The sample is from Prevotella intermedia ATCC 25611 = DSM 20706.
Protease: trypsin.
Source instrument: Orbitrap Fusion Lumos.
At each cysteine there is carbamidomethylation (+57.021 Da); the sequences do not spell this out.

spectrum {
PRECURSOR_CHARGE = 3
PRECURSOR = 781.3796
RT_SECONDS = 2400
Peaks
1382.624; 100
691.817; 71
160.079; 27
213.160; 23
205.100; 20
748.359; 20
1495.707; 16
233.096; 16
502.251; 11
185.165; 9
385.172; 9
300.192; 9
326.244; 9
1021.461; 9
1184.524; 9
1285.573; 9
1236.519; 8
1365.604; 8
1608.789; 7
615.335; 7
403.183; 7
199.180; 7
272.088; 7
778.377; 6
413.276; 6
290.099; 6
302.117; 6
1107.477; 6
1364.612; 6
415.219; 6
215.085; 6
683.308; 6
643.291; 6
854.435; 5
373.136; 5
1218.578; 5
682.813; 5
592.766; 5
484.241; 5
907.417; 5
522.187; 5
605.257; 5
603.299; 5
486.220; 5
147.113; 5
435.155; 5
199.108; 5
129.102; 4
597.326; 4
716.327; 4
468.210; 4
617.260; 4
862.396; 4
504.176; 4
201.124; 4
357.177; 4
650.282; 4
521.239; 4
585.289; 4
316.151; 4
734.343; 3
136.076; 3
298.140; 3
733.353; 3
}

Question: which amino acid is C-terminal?
Lysine, symbol K.

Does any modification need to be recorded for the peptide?
No, there is none to report.

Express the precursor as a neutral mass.
It comes to 2341.117 Da, via (m/z − 1.00728) × 3.

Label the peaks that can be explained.
- y11, 1382.624
- y11++, 691.817
- internal-IV, 213.160
- a2, 205.100
- y12++, 748.359
- y12, 1495.707
- b2, 233.096
- internal-IV-CO, 185.165
- internal-SIV, 300.192
- internal-IVI, 326.244
- y8, 1021.461
- y9, 1184.524
- y10, 1285.573
- y11-NH3, 1365.604
- y13, 1608.789
- internal-SDSI, 403.183
- internal-SDS-H2O, 272.088
- y6, 778.377
- internal-SIVI, 413.276
- internal-SDS, 290.099
- b3-H2O, 302.117
- y11-H2O, 1364.612
- internal-DSIV, 415.219
- b2-H2O, 215.085
- y11-NH3++, 683.308
- y10++, 643.291
- y14++, 854.435
- y11-H2O++, 682.813
- y9++, 592.766
- y7, 907.417
- b5, 522.187
- internal-PTYNE, 605.257
- y1, 147.113
- b4, 435.155
- internal-PT, 199.108
- y1-H2O, 129.102
- b7-H2O, 716.327
- b6-H2O, 617.260
- b5-H2O, 504.176
- internal-SI, 201.124
- y5, 650.282
- y4, 521.239
- internal-DSI, 316.151
- b7, 734.343
- imm. Y, 136.076
- internal-DSI-H2O, 298.140
- internal-PTYNEK, 733.353

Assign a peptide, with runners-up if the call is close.
MTSDSIVIIPTYNEKENMEK, probability 99%

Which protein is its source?
Polyprenol monophosphomannose synthase (CLI71_10995, A0A246EX85), residues 1 to 20 (not unique: other genes encoding it, 3).

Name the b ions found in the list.
b2, b4, b5 and b7.